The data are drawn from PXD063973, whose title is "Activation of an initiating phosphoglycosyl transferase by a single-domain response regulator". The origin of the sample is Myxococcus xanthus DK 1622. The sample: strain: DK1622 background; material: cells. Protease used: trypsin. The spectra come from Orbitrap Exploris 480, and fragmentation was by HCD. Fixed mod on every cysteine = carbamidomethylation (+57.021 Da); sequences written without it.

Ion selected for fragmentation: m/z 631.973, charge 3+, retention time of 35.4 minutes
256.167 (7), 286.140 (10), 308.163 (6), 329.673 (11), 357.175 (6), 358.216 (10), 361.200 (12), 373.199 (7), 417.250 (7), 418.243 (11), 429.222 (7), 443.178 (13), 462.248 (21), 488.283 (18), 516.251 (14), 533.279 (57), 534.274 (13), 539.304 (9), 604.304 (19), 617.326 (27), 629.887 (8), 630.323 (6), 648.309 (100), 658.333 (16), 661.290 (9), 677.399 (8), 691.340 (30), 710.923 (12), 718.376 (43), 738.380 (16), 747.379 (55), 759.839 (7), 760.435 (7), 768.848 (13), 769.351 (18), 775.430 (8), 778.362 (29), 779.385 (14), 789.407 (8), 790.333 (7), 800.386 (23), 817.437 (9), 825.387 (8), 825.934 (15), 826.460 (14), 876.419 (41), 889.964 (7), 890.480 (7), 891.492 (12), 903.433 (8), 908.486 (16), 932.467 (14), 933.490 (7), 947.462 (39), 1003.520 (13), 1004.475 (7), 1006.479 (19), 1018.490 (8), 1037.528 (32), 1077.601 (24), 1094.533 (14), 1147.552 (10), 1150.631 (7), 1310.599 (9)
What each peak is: 361.200 -> y2 +WR | 462.248 -> y3 +T | 533.279 -> y4 +A | 648.309 -> y5 +D | 747.379 -> y6 +V | 876.419 -> y7 +E | 1094.533 -> y9 +FA | 1310.599 -> y11 +SE | 768.848 -> y13 2+ +PE | 825.387 -> y14 2+ +L | 358.216 -> b3 +LML | 800.386 -> b7 | 947.462 -> b8 +F | 1018.490 -> b9 +A | 1147.552 -> b10 +E | 516.251 -> y4-NH3 | 759.839 -> y13-H2O 2+ | 286.140 -> internal-VDA | 443.178 -> internal-PESE | 769.351 -> y13 2+ isotope
Top candidate: LMLPESEFAEVDATWR (firm, 99%)
Chemical formula: C85H128N20O27S
Matched intensity: 45%
Bonds covered: 11 of 15
Taxon: Myxococcus xanthus
Likely co-fragmented peptide: LLAHELTLADVTEALER/3 at m/z 632.02, with 488.283 -> y4 | 617.326 -> y5 | 677.399 -> b6 | 718.376 -> y6 | 817.437 -> y7 | 932.467 -> y8 | 1077.601 -> b10